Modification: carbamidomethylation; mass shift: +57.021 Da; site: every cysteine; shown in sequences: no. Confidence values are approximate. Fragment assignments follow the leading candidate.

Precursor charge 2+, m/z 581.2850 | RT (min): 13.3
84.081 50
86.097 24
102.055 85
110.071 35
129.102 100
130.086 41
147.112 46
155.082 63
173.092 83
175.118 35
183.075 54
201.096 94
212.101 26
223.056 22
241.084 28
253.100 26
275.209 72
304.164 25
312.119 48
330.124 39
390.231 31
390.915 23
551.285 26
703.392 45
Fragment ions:
ion	m/z
imm K-NH3	84.081
imm L/I	86.097
a1	102.055
y1-H2O	129.102
y1-NH3	130.086
y1	147.112
a2	173.092
b2-H2O	183.075
y2	275.209
b3-H2O	312.119
b3	330.124
y3	390.231
y6	703.392
Ranked matches:
1) EAEEAELDKK - 99%
Calculated monoisotopic mass: 1160.5561 Da
Intensity explained: 64%
Cleavages seen: 5 of 9
Protein: Pneumococcal surface protein A (pspA, A0A0H2UMZ8)
Taxon: Streptococcus pneumoniae
Precursor neutral mass: 1160.555 Da

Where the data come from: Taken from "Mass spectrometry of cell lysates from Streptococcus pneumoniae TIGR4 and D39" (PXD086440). Species in the dataset: Streptococcus pneumoniae TIGR4 and Streptococcus pneumoniae D39. Sample conditions: strain: TIGR4; genotype: wild type; material: cell lysate; extract: size-exclusion fractions 4-5, >10 kDa, SDS-PAGE band. Proteolysis was carried out with trypsin. Instrument used: Q Exactive HF.